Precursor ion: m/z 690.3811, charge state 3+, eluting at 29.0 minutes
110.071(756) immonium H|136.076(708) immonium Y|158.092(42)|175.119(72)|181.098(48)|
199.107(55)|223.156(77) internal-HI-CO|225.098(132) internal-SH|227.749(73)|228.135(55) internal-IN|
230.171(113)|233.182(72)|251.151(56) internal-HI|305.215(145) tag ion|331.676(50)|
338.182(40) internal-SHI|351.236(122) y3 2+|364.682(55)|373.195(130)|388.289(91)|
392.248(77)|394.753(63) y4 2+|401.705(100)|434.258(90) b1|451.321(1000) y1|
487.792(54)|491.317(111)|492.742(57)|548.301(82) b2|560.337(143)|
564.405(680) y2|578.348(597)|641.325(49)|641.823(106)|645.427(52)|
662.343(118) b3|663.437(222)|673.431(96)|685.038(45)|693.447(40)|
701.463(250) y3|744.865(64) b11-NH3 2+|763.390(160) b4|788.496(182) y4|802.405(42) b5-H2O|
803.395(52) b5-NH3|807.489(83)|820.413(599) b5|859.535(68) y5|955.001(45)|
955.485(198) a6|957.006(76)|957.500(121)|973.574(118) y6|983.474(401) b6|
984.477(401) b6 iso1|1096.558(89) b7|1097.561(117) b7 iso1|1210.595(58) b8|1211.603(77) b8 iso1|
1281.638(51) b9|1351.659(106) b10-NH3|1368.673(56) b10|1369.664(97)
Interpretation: [TMTpro]-ENNTGYINASHIK[TMTpro] - almost certain
Modified residues: a TMTpro tag on the N-terminus and a TMTpro tag on K13 | Share of listed intensity explained: 71% | Stretches of unproven order: none

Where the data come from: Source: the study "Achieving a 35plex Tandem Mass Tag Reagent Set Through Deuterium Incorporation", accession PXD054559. The biological material was derived from Homo sapiens. Conditions of this sample: material: cells. The digest was prepared with trypsin. Note that fragmentation was by HCD.